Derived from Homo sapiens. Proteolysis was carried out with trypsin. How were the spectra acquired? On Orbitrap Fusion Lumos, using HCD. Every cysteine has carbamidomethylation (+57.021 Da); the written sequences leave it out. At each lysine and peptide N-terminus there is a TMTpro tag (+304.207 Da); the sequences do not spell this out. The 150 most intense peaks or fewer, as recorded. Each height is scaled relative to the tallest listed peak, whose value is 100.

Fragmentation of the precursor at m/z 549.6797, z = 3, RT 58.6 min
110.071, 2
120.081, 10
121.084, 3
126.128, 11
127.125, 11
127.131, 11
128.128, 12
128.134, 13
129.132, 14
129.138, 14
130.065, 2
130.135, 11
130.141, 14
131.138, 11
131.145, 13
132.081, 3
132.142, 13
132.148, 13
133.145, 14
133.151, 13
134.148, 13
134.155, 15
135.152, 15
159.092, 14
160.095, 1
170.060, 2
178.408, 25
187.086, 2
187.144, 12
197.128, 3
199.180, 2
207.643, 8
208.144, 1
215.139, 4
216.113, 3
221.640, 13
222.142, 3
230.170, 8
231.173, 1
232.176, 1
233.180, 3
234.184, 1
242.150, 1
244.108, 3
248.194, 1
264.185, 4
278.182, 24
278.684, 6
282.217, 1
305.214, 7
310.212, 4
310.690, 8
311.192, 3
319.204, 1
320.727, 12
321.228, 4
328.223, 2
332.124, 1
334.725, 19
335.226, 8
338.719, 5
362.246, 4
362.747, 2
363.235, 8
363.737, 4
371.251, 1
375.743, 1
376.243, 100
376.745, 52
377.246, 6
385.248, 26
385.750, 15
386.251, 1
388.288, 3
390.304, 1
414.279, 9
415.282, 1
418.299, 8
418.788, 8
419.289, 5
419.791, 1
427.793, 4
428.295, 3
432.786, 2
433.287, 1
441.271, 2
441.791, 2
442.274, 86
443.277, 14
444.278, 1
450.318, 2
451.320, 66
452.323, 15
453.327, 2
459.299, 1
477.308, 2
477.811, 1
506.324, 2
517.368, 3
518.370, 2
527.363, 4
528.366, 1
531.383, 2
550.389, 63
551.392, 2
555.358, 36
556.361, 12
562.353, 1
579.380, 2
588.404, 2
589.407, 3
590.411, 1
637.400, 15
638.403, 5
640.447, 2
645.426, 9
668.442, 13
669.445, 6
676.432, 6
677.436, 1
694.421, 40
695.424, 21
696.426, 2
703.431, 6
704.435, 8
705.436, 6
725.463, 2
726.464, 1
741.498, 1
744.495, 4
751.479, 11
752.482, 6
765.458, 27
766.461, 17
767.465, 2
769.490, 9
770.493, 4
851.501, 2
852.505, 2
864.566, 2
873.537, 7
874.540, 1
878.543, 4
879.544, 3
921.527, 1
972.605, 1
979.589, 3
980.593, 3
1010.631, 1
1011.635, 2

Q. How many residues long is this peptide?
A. 9 residues in total.

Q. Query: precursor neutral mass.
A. From (m/z − 1.00728) × 3 we get 1646.017 Da.

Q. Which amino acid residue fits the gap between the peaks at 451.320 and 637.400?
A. Gap: 186.080 | Match: tryptophan (W) | Residue mass: 186.079

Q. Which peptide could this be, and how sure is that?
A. HLLTIAGWK
Conf.: 0.99

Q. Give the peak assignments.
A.
376.243,b4-H2O++
442.274,b1
451.320,y1
376.745,b4-H2O++ isotope
694.421,y3
555.358,b2
765.458,y4
385.248,b4++
278.182,b2++
695.424,y3 isotope
334.725,b3++
766.461,y4 isotope
385.750,b4++ isotope
637.400,y2
135.152,reporter ion
134.155,reporter ion
452.323,y1 isotope
443.277,b1 isotope
129.138,reporter ion
130.141,reporter ion
133.145,reporter ion
159.092,W immonium
129.132,reporter ion
133.151,reporter ion
132.148,reporter ion
128.134,reporter ion
132.142,reporter ion
131.145,reporter ion
221.640,b1++
668.442,b3
134.148,reporter ion
556.361,b2 isotope
187.144,internal LT-CO
128.128,reporter ion
131.138,reporter ion
126.128,reporter ion
751.479,b4-H2O
130.135,reporter ion
127.131,reporter ion
127.125,reporter ion
414.279,a1
769.490,b4
310.690,y2-NH3++
335.226,b3++ isotope
305.214,intact tag
377.246,b4-H2O++ 2nd isotope
669.445,b3 isotope
752.482,b4-H2O isotope
278.684,b2++ isotope
638.403,y2 isotope
770.493,b4 isotope
215.139,internal LT
527.363,a2
878.543,y5
310.212,internal LLT-H2O
244.108,internal GW
979.589,y6
879.544,y5 isotope
980.593,y6 isotope
197.128,internal LT-H2O
216.113,internal GW-CO
222.142,b1++ isotope
311.192,y2-NH3++ isotope
432.786,b5-H2O++
696.426,y3 2nd isotope
441.791,b5++
767.465,y4 2nd isotope
640.447,a3
328.223,internal LLT
453.327,y1 2nd isotope
110.071,H immonium
477.308,b6++
864.566,b5-H2O
433.287,b5-H2O++ isotope
415.282,a1 isotope
319.204,y2++
242.150,internal IAG
1010.631,b7
477.811,b6++ isotope
386.251,b4++ 2nd isotope
160.095,W immonium isotope
528.366,a2 isotope
444.278,b1 2nd isotope
741.498,a4

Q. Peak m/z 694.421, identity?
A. The ion y3 accounts for m/z 694.421: the last 3 residues (GWK), charge 1+.

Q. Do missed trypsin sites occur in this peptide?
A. No site was missed.

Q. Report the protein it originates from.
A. Kinesin-like protein KIF19 (KIF19, Q2TAC6), residues 457 to 465.